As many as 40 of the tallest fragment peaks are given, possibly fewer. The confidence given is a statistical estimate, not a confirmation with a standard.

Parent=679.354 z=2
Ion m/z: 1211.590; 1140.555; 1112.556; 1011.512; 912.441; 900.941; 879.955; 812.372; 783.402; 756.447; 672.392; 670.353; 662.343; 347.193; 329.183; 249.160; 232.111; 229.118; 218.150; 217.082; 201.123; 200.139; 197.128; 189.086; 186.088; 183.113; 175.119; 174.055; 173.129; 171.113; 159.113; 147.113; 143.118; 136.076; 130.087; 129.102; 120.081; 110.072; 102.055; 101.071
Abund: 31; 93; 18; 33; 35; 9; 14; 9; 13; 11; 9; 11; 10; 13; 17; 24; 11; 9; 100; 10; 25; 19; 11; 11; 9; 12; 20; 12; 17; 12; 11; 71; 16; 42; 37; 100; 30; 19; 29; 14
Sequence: [-17.0265]-QISSLRDEVEAK
Conf.: 90%
Mods: cyclisation to pyroglutamate on the N-terminus
Chemical formula: C57H96N16O22
Intensity explained: 68%
Backbone bonds with an ion: 5 of 11
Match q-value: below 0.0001
Neutral mass: 1356.693 Da
Stretches of unproven order: Q1-D7
Peak labels: 147.113 = y(1); 218.150 = y(2); 347.193 = y(3); 783.402 = b(7); 912.441 = b(8); 1011.512 = b(9); 1140.555 = b(10); 1211.590 = b(11); 129.102 = y(1)-H2O; 130.087 = y(1)-NH3; 200.139 = y(2)-H2O; 201.123 = y(2)-NH3; 329.183 = y(3)-H2O; 197.128 = a(2); 1112.556 = a(10); 670.353 = precursor-H2O++; 229.118 = EV internal; 101.071 = immonium Q; 102.055 = immonium E

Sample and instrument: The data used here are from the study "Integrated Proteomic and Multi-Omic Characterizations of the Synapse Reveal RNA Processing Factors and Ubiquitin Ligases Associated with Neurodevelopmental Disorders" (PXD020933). The study covers Homo sapiens and Mus musculus. Sample details: strain: hiPSC-derived induced neurons; material: induced neurons; time: 3 weeks; extract: postsynaptic density fraction. Digestion of the proteins employed trypsin. Note that the data were acquired on Q Exactive with HCD fragmentation.